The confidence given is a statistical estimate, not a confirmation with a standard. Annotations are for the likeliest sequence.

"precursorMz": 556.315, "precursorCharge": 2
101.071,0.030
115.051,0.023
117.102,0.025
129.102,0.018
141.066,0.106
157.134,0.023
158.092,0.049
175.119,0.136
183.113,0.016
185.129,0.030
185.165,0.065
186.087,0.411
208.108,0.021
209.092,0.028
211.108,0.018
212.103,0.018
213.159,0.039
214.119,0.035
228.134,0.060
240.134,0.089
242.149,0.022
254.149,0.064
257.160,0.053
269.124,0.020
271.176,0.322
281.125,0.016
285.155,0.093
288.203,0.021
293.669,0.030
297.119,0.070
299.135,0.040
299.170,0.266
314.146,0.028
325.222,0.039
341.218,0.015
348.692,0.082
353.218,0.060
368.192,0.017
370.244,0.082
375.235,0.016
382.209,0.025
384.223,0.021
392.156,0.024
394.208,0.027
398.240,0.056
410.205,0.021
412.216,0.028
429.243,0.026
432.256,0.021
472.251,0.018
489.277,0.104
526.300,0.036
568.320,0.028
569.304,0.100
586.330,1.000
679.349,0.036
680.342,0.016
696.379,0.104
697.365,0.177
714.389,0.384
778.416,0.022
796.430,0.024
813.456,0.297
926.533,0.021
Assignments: y1 = 175.119, y3 = 375.235, y6 = 714.389, y7 = 813.456, b2 = 242.149, b3 = 299.170, b4 = 398.240, y1-NH3 = 158.092, y6-H2O = 696.379, y6-NH3 = 697.365, y6-H2O^2 = 348.692, y7-NH3 = 796.430, a1 = 101.071, a3 = 271.176, a4 = 370.244, GVNP internal = 368.192, LGVN internal = 384.223
ID: QLGVNPQVTR
Probability: 0.90
Calculated mass: 1110.6146 Da
Cleavages seen: 5 of 9
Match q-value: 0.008
Observed mass: 1110.615 Da
Order not shown by the fragments: Q1-L2, N5-Q7, V8-T9

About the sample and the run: The analysed material came from Arabidopsis thaliana. Bead-bound IP proteins denatured in GdmCl, filter-aided (10 kDa) trypsin digestion, C18 StageTip desalting; nano-LC C18 90 min gradient on Q Exactive Plus, top-20 DDA HCD. Enzyme: trypsin. MS2 spectra: HCD, acquired on Q Exactive Plus.